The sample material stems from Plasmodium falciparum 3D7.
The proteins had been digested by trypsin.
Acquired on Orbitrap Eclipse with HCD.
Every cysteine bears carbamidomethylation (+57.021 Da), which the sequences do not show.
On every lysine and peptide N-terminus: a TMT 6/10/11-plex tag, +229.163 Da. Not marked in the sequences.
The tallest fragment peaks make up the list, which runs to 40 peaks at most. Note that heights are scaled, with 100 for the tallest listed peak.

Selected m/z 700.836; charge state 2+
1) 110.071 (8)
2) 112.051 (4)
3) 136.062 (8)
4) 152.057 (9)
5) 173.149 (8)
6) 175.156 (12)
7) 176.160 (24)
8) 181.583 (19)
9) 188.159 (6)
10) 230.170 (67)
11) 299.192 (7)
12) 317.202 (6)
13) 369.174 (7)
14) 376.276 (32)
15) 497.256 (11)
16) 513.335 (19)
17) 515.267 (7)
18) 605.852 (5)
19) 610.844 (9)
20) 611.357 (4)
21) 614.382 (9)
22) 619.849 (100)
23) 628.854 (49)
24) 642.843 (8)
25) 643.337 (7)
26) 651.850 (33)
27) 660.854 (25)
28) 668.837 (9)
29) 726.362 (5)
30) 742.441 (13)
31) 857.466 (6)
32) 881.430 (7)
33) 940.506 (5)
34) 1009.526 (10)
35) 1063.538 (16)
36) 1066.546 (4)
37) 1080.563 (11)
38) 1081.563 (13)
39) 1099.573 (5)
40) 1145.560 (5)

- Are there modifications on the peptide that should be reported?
  Yes: phosphorylation on S1 and oxidation on M2.

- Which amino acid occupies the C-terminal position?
  It is lysine (K).

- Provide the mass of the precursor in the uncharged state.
  Computed: 1399.657 Da. Method: (m/z − 1.00728) × 2.

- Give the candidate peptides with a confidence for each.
  S(+79.97)M(+15.99)DQTHK (very strong)

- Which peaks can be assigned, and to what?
  - y1, 376.276
- y2, 513.335
- y3, 614.382
- y4, 742.441
- y5, 857.466
- y6-CH4SO, 940.506
- a1, 369.174
- precursor-H3PO4(2+), 651.850
- precursor-CH4SO(2+), 668.837
- imm. H, 110.071
- intact tag, 230.170

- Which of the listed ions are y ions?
  y1, y2, y3, y4 and y5.

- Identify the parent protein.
  Putative autophagy-related protein 11 (ATG11, Q8I659), residues 955 to 961.

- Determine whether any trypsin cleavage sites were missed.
  Count: 0.